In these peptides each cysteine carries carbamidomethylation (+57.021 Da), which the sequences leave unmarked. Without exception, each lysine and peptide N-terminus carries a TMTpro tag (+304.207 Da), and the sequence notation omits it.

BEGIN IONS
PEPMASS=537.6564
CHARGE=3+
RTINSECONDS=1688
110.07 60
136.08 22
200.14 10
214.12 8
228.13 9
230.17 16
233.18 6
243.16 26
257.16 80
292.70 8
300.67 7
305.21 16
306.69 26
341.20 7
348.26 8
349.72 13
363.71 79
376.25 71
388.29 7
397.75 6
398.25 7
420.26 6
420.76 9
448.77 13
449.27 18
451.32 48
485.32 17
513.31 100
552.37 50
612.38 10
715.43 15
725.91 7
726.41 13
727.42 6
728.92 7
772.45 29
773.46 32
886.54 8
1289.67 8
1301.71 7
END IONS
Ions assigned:
- y1 +K, 451.32
- y2 +T, 552.37
- y3 +Y, 715.43
- y4 +G, 772.45
- b1 +A, 376.25
- b2 +H, 513.31
- b2++, 257.16
- b3 +V, 612.38
- b3++, 306.69
- b4++ +N, 363.71
- b5++ +L, 420.26
- b6++ +G, 448.77
- a1, 348.26
- a2, 485.32
- internal-NL-CO, 200.14
- internal-VN, 214.12
- internal-NL, 228.13
- Imm-H, 110.07
- Imm-Y, 136.08
- intact tag, 305.21
Possible identities:
  AHVNLGYTK (confidence 99%)
Formula: C61[13C]14H121N15[15N]4O19; Precursor mass error: +2.3 ppm; Share of listed intensity explained: 76%; Bonds covered: 8 of 8; Specificity: one end was not made by the enzyme

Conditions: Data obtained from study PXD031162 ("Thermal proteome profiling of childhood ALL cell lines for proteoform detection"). Derived from Homo sapiens. Recorded for this sample: material: cells; health: childhood B cell precursor acute lymphoblastic leukemia; extract: soluble protein after heat treatment; fraction: 57. Digested with trypsin. Instrument and fragmentation method: Q Exactive HF, HCD.